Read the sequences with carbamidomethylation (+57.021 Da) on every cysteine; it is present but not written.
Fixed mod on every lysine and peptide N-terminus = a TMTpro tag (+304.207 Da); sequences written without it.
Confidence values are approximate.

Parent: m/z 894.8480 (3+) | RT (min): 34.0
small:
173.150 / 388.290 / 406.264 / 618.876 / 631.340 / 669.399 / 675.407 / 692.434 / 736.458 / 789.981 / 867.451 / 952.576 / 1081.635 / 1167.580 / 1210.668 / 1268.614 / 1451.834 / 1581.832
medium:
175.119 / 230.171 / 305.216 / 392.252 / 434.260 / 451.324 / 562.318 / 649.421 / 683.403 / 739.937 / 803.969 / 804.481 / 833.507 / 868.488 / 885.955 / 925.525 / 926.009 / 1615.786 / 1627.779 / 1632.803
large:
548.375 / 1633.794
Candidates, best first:
  EQLKEELQENPSTPK: 99%
Mods: only the fixed ones | Formula: C99[13C]21H199N23[15N]6O38 | Precursor error: +6.1 ppm | Backbone bonds with an ion: 13 of 14 | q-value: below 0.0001 | Protein match: Serine/threonine-protein kinase TAO2 (Taok2, Q6ZQ29) | Residues: 599-613 | Species: Mus musculus | Measured neutral mass: 2681.522 Da
Labelled peaks:
y2 548.375
y5 833.507
b6 2+ 683.403
y1 451.324
tag ion 305.216
b2 562.318
y3 649.421
b7 2+ 739.937
b10 2+ 925.525
b9 2+ 868.488
b1 434.260
b8 2+ 803.969
internal LKEE 804.481
b3 675.407
b5 2+ 618.876
y4 736.458
a1 406.264

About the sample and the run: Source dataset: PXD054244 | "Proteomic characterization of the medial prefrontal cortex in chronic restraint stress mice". Sample from Mus musculus. Recorded for this sample: material: medial prefrontal cortex. Enzyme used for proteolysis: trypsin. MS used: Orbitrap Fusion Lumos.